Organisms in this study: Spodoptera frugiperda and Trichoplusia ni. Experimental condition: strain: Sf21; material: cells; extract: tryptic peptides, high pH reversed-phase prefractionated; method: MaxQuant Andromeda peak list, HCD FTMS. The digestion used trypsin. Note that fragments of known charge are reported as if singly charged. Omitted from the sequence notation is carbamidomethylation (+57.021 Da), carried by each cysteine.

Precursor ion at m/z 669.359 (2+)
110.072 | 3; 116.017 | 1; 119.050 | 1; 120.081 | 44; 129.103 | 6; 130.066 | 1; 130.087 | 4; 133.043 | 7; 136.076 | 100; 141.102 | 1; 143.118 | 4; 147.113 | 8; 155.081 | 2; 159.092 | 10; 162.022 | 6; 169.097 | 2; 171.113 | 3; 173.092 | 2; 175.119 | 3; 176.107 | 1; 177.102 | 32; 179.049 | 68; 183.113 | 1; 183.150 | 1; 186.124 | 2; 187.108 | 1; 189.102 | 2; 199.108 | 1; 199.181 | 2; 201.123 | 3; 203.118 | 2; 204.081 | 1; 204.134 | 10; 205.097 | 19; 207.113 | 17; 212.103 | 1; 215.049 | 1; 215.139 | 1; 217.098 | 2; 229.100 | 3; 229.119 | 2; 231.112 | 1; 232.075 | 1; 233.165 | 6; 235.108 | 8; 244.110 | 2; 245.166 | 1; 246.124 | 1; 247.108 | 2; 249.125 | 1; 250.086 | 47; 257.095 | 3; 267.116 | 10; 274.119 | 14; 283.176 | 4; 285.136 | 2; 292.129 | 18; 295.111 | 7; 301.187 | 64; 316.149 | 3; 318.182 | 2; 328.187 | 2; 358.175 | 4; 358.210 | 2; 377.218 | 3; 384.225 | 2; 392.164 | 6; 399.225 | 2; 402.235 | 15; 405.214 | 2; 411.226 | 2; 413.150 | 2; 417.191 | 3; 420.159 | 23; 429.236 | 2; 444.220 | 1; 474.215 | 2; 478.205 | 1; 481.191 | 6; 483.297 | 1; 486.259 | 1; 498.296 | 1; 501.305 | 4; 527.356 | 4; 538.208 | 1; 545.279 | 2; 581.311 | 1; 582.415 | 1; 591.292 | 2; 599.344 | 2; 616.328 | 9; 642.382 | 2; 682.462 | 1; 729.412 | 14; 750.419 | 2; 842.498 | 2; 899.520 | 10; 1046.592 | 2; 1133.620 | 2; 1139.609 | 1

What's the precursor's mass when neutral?
The neutral mass is 1336.703 Da, from (m/z − 1.00728) × 2.

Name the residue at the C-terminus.
That is lysine (K).

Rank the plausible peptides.
GFSFGIIDVTPGK (very high, 99%)

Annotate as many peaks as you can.
301.187	y3
120.081	F immonium
177.102	a2
205.097	b2
292.129	b3
402.235	y4
274.119	b3-H2O
729.412	y7
899.520	y9
204.134	y2
616.328	y6
147.113	y1
129.103	y1-H2O
501.305	y5
283.176	y3-H2O
130.087	y1-NH3
316.149	int(DVT)
842.498	y8
405.214	int(SFGI)
399.225	int(GIID)
429.236	int(IDVT)
318.182	int(FGI)
384.225	y4-H2O
186.124	y2-H2O
591.292	b6-H2O
1046.592	y10
328.187	int(IDV)
1133.620	y11
478.205	b5-H2O
483.297	y5-H2O
187.108	y2-NH3

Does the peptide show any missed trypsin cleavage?
No, none.